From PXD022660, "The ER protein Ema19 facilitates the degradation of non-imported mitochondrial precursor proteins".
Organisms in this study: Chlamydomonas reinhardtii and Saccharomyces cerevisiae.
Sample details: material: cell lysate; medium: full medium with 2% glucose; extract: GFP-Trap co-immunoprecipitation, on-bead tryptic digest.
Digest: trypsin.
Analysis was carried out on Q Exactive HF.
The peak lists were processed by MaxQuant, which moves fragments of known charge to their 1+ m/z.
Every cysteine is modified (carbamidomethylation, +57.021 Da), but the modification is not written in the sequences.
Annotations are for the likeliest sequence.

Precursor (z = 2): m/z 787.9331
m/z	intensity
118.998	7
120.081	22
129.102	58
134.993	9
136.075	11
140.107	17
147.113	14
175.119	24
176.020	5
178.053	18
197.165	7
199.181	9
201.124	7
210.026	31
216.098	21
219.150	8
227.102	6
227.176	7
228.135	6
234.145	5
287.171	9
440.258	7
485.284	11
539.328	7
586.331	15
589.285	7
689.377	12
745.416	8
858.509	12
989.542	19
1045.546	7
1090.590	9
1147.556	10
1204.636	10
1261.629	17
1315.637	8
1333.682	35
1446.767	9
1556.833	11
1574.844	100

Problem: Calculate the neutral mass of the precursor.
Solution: 1573.852 Da, calculated as (m/z − 1.00728) × 2.

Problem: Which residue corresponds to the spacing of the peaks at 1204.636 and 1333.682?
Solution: Measured gap 129.046 versus residue mass 129.043: a match to glutamate (E).

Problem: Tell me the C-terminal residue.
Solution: The residue is arginine (R).

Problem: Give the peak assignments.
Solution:
ion	m/z
y1	175.119
y6	745.416
y7	858.509
y8	989.542
y9	1090.590
y10	1204.636
y11	1333.682
y12	1446.767

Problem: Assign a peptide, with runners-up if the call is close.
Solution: KIENTMLENITLR (99%)

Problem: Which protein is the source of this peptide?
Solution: DNA-directed RNA polymerase II subunit RPB1 (RPO21, P04050, Saccharomyces cerevisiae), residues 1262 to 1274.